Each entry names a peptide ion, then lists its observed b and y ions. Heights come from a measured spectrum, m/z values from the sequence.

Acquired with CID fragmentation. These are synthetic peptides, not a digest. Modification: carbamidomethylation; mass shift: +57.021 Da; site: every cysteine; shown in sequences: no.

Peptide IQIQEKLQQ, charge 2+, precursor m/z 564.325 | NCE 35
242.150,45 <b2>
275.135,5 <y2>
355.234,14 <b3>
370.719,2 <b6++>
387.211,1 <y6++>
388.219,3 <y3>
427.261,2 <b7++>
443.753,8 <y7++>
483.293,13 <b4>
491.290,10 <b8++>
507.783,18 <y8++>
516.314,14 <y4>
612.335,9 <b5>
645.357,20 <y5>
740.430,9 <b6>
773.415,42 <y6>
853.514,18 <b7>
886.499,100 <y7>
981.573,47 <b8>

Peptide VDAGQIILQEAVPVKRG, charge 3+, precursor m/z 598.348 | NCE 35
215.103,10 <b2>
278.682,3 <y5++>
286.140,4 <b3>
328.216,4 <y6++>
428.256,1 <y8++>
471.220,6 <b5>
492.285,4 <y9++>
548.827,16 <y10++>
556.357,12 <y5>
584.304,6 <b6>
605.369,21 <y11++>
655.425,3 <y6>
661.911,47 <y12++>
697.388,3 <b7>
726.462,27 <y7>
754.451,68 <y14++>
781.451,6 <b15++>
789.970,100 <y15++>
810.472,1 <b8>
847.483,65 <y16++>
855.505,3 <y8>

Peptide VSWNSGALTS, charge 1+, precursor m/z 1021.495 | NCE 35
487.230,5 <b4>
535.272,14 <y6>
574.262,6 <b5>
631.283,8 <b6>
649.315,14 <y7>
702.321,35 <b7>
815.405,100 <b8>
835.394,40 <y8>
916.452,81 <b9>
922.427,8 <y9>